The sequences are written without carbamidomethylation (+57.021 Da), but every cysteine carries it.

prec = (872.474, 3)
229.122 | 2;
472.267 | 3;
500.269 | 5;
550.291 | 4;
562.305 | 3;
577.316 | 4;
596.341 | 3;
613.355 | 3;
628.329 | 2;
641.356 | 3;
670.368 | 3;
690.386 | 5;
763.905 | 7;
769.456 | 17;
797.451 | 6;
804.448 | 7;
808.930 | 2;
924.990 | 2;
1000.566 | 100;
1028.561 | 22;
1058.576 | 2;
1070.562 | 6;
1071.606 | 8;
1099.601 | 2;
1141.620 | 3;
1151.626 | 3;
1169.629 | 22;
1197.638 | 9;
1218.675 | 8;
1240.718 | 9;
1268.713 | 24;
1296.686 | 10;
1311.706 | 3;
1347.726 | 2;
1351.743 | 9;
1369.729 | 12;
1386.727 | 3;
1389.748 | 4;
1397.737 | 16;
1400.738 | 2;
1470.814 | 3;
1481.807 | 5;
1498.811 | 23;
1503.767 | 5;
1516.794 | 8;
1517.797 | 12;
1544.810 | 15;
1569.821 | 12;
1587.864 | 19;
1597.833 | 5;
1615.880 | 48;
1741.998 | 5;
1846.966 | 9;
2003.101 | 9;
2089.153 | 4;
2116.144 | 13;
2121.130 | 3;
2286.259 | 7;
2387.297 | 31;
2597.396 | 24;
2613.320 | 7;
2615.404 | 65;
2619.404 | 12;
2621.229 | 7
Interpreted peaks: 577.316: y5; 804.448: y7; 1000.566: y9; 1071.606: y10; 1218.675: y11; 1347.726: y12; 1846.966: y17; 2116.144: y19; 1058.576: y19++; 2286.259: y21; 2387.297: y22; 229.122: b2; 500.269: b5; 613.355: b6; 769.456: b7; 1070.562: b10; 1169.629: b11; 1268.713: b12; 1397.737: b13; 1544.810: b14; 1615.880: b15; 1151.626: b11-H2O; 763.905: b14-H2O++; 1597.833: b15-H2O; 1587.864: a15; 2615.404: prec
ID: VETGILRP[Oxidation]GMVVT[Formyl]FAPVNITTEVK [toss-up, 55%]; or VETGILRPGM[Oxidation]VVT[Formyl]FAPVNITTEVK [long shot, 35%]
Species: Mus musculus; Precursor neutral mass: 2614.400 Da

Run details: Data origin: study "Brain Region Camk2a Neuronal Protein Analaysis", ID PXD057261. Taxon: Mus musculus. Sample conditions: extract: BONCAT-labelled protein enrichment (DBCO beads). Enzyme: trypsin. The experiment used timsTOF Pro as its mass spectrometer.